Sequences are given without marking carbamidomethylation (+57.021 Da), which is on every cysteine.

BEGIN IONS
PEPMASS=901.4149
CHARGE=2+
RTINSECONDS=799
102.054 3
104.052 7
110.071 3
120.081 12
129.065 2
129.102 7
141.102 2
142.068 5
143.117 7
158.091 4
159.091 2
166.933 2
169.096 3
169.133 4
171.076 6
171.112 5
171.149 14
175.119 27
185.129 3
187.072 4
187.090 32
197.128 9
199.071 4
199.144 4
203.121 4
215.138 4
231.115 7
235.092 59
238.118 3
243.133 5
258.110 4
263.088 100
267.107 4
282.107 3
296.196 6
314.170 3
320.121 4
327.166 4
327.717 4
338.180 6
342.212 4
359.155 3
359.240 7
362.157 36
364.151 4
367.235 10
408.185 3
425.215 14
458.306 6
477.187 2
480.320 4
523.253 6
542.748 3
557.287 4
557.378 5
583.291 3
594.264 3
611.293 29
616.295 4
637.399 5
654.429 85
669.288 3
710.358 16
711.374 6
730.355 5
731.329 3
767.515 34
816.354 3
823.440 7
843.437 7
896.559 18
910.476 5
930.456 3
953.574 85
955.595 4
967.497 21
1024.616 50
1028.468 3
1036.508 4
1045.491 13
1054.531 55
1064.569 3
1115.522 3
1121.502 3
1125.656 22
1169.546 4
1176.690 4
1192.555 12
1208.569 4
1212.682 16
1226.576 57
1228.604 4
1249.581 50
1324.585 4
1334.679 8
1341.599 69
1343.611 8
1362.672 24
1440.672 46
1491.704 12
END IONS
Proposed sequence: MMVVDGDSGSIVWSYR
How sure: confident
Molecular formula: C78H120N20O25S2 | Calculated monoisotopic mass: 1800.8175 Da | Matched intensity: 46% | Cleavages seen: 14 of 15 | Residues whose order the peaks leave open: none
Fragment assignments: {"263.088": "b2+", "1341.599": "y12+", "235.092": "a2+", "1226.576": "y11+", "1054.531": "y9+", "1440.672": "y13+", "362.157": "b3+", "611.293": "y4+", "175.119": "y1+", "967.497": "y8+", "710.358": "y5+", "425.215": "y3+", "171.149": "internal VV-CO", "231.115": "internal MV", "823.440": "y6+", "104.052": "imm. M", "338.180": "y2+", "910.476": "y7+", "199.144": "internal VV", "1169.546": "y10+", "1036.508": "y9-H2O+", "1324.585": "y12-NH3+", "158.091": "y1-NH3+", "203.121": "internal MV-CO", "1208.569": "y11-H2O+", "314.170": "internal VVD", "594.264": "y4-NH3+", "408.185": "y3-NH3+", "159.091": "imm. W"}

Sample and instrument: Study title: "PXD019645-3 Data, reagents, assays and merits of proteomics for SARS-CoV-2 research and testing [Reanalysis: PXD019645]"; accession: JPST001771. Experimental condition: material: cells. For digestion, trypsin was used. Spectra were acquired on Orbitrap Fusion Lumos.